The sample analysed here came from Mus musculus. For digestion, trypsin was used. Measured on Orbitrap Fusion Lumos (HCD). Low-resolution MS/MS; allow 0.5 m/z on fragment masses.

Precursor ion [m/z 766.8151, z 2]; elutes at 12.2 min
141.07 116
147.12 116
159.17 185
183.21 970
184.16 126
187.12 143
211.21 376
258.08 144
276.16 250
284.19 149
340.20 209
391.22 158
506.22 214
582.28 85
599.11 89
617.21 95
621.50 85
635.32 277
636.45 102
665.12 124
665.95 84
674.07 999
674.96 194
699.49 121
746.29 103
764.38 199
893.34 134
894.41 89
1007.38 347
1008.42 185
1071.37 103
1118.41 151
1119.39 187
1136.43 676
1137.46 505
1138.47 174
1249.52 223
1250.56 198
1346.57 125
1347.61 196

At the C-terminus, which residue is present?
Lysine, symbol K.

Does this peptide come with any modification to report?
No, nothing to report.

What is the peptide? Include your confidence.
GEPIENEEEDDEK [secure, 99%]

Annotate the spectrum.
147.12  y(1)
159.17  a(2)
187.12  b(2)
258.08  y(2)-H2O
276.16  y(2)
284.19  b(3)
391.22  y(3)
506.22  y(4)
617.21  y(5)-H2O
635.32  y(5)
636.45  y(5) iso1
674.07  y(11)^2+
746.29  y(6)-H2O
764.38  y(6)
893.34  y(7)
894.41  y(7) iso1
1007.38  y(8)
1008.42  y(8) iso1
1118.41  y(9)-H2O
1119.39  y(9)-NH3
1136.43  y(9)
1137.46  y(9) iso1
1249.52  y(10)
1250.56  y(10) iso1
1346.57  y(11)

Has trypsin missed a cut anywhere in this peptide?
None were missed.